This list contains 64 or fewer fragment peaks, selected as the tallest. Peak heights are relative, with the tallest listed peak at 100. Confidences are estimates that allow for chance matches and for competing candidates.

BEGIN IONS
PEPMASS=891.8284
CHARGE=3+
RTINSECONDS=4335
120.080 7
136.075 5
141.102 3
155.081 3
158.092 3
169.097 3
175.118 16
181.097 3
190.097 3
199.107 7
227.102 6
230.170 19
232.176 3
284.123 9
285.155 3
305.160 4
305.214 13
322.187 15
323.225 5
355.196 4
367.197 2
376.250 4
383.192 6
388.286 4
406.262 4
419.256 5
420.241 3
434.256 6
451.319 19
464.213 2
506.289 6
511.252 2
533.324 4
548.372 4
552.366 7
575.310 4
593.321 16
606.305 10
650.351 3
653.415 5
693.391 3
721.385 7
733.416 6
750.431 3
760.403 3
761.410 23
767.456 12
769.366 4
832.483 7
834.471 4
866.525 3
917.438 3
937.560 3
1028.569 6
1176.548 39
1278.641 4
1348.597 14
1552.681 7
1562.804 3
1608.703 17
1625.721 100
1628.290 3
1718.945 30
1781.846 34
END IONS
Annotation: tag ion (305.21), b_1 (419.26), y_1 (451.32), b_2 (506.29), y_2 (552.37), b_3-H2O (575.31), b_3 (593.32), y_3 (653.42), a_5 (733.42), y_4-NH3 (750.43), b_5 (761.41), y_4 (767.46), y_5 (866.53), y_6 (937.56), b_8 (1028.57)
Candidate peptides:
1. (+304.21)-NSSPAVPAPTPEGVQAVNTTK(+304.21) [very strong, 99%]
Molecular formula: C104[13C]14H195N27[15N]4O38 | Precursor mass error: +0.1 ppm | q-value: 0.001 | Protein match: Treacle protein (Tcof1, O08784) | Measured neutral mass: 2672.463 Da

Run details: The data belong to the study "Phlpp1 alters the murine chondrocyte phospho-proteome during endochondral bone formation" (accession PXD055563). The sample was sourced from Mus musculus. The study asks whether the phosphatases Phlpp1 and Phlpp2 regulate endochondral ossification and how their loss changes chondrocyte signaling. Chondrocytes from wild type, Phlpp1-/-, Phlpp2-/- and Phlpp1/2 double knockout mice were profiled by TMTpro-multiplexed total and phospho-proteomics, alongside transcriptomics. Conditions of this sample: material: chondrocytes; extract: total protein (unenriched); fraction: 02. Enzyme used for proteolysis: trypsin. The mass spectrometer used for acquisition was Orbitrap Fusion Lumos.